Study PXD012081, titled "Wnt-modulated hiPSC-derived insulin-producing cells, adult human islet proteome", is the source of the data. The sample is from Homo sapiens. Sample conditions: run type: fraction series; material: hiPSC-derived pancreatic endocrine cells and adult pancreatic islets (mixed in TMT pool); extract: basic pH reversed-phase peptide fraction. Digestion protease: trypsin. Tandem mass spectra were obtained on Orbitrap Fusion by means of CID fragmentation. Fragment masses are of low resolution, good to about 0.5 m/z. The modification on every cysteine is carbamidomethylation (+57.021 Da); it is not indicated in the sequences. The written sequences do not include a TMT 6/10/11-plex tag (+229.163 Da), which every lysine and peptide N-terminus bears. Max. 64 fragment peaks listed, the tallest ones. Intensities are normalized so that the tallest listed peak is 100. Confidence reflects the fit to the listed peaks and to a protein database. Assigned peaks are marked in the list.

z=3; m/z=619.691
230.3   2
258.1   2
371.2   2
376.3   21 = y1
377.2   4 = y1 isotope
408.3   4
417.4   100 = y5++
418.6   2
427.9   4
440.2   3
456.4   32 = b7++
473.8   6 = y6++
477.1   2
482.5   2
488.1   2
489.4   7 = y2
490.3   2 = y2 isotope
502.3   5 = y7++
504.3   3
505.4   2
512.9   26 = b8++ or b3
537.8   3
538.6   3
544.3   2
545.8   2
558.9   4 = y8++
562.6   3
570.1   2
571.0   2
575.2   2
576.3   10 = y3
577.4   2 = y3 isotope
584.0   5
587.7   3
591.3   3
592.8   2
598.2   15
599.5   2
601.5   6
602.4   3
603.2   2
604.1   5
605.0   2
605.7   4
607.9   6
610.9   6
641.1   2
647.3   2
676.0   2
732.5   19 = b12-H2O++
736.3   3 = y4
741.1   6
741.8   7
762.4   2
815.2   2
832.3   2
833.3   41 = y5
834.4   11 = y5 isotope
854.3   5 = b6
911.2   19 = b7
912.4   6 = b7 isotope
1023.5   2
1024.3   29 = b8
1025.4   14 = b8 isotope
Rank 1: EGPVEIGLPCSIK 0.99
PTMs: only the fixed ones | Molecular formula: C77[13C]8H143N17[15N]2O24S | Monoisotopic mass: 1856.0483 Da | Bonds covered: 8 of 12 | Protein: Protein kinase C theta type (PRKCQ, Q04759) | Location: 313-325 | Precursor neutral mass: 1856.051 Da | Order taken from the database: E1-E5